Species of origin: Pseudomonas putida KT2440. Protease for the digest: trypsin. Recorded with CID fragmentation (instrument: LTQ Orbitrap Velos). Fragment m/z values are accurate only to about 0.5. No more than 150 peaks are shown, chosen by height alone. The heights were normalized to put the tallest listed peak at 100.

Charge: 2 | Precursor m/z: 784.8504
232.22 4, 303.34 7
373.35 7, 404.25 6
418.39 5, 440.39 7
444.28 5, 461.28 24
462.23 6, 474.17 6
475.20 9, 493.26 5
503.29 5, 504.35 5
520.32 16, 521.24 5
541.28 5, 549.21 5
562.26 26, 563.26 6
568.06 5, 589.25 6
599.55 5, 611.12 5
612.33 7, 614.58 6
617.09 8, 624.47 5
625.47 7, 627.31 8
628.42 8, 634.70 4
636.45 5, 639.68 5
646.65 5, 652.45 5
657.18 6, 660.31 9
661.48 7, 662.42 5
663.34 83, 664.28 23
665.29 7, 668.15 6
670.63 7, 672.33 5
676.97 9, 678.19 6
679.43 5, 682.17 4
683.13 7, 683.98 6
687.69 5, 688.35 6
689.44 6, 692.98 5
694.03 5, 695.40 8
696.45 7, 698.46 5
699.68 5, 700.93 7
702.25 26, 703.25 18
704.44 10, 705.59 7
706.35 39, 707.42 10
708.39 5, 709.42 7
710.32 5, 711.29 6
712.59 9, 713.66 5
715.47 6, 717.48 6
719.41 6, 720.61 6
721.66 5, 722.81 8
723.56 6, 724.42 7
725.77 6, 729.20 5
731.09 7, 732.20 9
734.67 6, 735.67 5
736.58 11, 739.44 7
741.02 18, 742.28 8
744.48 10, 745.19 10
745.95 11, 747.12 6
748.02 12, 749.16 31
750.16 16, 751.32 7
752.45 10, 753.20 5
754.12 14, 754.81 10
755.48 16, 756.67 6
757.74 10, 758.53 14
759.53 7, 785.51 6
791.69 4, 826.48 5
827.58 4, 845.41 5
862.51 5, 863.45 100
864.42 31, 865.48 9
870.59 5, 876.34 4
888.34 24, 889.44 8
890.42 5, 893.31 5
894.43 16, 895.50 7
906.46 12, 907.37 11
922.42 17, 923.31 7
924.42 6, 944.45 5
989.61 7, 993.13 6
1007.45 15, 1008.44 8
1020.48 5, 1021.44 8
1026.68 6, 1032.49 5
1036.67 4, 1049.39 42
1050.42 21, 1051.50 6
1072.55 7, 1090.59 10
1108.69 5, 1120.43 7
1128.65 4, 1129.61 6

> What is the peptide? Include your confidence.
ADFDAWSITTGGDGR
Probability: 0.99

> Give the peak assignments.
232.22 y_2; 404.25 y_4; 461.28 y_5; 462.23 y_5 M+1; 520.32 b_5; 521.24 b_5 M+1; 562.26 y_6; 563.26 y_6 M+1; 663.34 y_7; 664.28 y_7 M+1; 688.35 b_6-H2O; 706.35 b_6; 707.42 b_6 M+1; 749.16 y_14 2+; 845.41 y_9-H2O; 863.45 y_9; 864.42 y_9 M+1; 888.34 b_8-H2O; 889.44 b_8-H2O M+1; 906.46 b_8; 1007.45 b_9; 1008.44 b_9 M+1; 1032.49 y_10-NH3; 1049.39 y_10; 1050.42 y_10 M+1; 1090.59 b_10-H2O

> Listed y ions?
y2, y4, y5, y6, y7, y9, y10 and y14.

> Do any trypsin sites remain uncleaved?
There are none.